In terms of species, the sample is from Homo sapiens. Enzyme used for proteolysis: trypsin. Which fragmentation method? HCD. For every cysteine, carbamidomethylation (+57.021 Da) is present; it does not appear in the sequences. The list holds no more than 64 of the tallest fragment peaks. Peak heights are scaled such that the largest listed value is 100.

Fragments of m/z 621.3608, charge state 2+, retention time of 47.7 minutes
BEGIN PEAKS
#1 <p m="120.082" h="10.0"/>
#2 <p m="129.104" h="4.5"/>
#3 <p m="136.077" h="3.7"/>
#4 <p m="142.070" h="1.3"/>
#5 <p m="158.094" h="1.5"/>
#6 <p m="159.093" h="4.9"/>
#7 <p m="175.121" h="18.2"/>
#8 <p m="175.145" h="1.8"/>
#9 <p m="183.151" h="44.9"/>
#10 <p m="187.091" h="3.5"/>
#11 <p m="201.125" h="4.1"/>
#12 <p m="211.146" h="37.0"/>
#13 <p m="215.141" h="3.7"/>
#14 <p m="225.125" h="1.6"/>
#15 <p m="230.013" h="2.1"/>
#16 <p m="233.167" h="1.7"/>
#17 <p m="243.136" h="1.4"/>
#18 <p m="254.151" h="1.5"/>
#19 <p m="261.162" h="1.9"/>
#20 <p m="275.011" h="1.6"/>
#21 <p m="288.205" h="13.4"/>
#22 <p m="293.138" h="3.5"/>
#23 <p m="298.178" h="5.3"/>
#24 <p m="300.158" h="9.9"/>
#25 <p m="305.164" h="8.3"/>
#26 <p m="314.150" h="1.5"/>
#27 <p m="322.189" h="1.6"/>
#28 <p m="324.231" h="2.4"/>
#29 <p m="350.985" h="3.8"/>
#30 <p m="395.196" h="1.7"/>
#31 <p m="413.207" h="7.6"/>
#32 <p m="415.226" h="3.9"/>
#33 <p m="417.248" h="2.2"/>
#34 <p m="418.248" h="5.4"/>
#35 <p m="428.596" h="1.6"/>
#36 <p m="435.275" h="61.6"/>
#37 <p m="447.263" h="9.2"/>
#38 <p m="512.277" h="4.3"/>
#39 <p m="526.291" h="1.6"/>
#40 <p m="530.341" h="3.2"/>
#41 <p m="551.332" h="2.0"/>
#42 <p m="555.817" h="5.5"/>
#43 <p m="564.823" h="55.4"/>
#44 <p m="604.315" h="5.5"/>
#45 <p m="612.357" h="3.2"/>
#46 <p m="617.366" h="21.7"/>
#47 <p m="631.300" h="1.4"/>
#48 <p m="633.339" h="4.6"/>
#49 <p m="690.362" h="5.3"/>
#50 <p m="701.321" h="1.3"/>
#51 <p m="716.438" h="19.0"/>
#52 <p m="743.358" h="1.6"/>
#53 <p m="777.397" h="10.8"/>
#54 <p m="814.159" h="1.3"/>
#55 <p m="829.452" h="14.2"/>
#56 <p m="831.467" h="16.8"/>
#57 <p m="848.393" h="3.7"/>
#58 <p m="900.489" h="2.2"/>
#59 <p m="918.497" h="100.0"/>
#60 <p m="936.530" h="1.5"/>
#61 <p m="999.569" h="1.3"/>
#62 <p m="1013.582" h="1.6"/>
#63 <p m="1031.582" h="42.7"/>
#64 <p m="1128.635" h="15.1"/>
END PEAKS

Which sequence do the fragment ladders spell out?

With a charge of 2+, the precursor at m/z 621.3608 amounts to 1240.707 Da as a neutral molecule.

Take water plus a proton (19.018) as the start and read the y series from the C-terminus:
y1 175.121: +156.103 = R
y2 288.205: +113.084 = L/I
y3 417.248: +129.043 = E
y5 617.366: +200.118 = a gap, perhaps L/I + S, or T + V
y6 716.438: +99.072 = V
y7 831.467: +115.029 = possibly D
y8 918.497: +87.030 = S
y9 1031.582: +113.085 = L/I
y10 1128.635: +97.053 = P
Delta (MH+ - last y): 113.08 = L/I

b series, read from the N-terminus, starting from a proton (1.007):
b2 211.146: +210.139 = a gap, perhaps L/I + P
b3 324.231: +113.085 = L/I
b5 526.291: +202.060 = a gap, perhaps A + M, or D + S

Partial sequence: LPLS[115.029]V[200.118]ELR. Leu and Ile weigh the same, so both are written L.

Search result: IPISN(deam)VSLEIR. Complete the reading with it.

115.029 Da is N(deam), whose residues add up to 115.027.
200.118 Da is SL, whose residues add up to 200.116.
Whole peptide: calculated 1240.703 Da, measured 1240.707.

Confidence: almost certain, 99%
Annotated peaks:
158.094  y1-NH3
175.121  y1
183.151  a2
201.125  int(IS)
211.146  b2
215.141  int(LE-CO)
225.125  int(LE-H2O)
243.136  int(LE)
288.205  y2
298.178  int(PIS)
324.231  b3
413.207  int(PISN(deam))
415.226  int(ISN(deam)V)
417.248  y3
512.277  int(PISN(deam)V)
526.291  b5
555.817  y10-H2O++
564.823  y10++
612.357  p-H2O++
617.366  y5
716.438  y6
831.467  y7
900.489  y8-H2O
918.497  y8
1031.582  y9
1128.635  y10